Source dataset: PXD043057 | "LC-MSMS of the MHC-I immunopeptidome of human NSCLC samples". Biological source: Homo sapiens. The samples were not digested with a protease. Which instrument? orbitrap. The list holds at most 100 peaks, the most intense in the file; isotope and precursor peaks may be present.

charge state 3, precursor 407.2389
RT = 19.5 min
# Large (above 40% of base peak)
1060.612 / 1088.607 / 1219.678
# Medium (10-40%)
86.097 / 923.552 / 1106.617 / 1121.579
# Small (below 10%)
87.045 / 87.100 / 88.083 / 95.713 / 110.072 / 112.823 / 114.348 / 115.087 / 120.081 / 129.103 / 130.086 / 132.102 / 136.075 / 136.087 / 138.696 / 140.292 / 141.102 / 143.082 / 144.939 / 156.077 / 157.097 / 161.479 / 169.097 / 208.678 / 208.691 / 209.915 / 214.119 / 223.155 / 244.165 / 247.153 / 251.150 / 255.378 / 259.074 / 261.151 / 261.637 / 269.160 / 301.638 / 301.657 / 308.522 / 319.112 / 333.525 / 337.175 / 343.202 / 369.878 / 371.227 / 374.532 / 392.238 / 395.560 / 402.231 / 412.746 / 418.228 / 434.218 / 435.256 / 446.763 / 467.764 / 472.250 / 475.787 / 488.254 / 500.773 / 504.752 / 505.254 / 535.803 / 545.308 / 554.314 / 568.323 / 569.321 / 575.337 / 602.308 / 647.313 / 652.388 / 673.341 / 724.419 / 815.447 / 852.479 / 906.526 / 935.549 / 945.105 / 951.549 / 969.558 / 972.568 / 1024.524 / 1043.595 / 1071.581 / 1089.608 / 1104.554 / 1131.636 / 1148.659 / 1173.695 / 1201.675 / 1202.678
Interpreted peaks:
132.102	y1
269.160	y2
652.388	y5
1148.659	y9
169.097	b2
568.323	b5
724.419	b6
852.479	b7
951.549	b8
1088.607	b9
251.150	y2-H2O
1131.636	y9-NH3
418.228	b7-NH3^2
467.764	b8-NH3^2
1071.581	b9-NH3
535.803	b9-H2O^2
141.102	a2
923.552	a8
1060.612	a9
86.097	imm. L/I
110.072	imm. H
87.100	imm. L/I isotope
569.321	b5 isotope
1089.608	b9 isotope
Peptide matches:
1. APRKDRQVHL 0.99
Modified residues: none; Calculated mass: 1218.6945 Da; Intensity explained: 55%; Bonds covered: 7 of 9; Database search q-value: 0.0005; Protein match: Lysine-specific demethylase 2A (KDM2A, Q9Y2K7); Location: 444-453; Precursor neutral mass: 1218.695 Da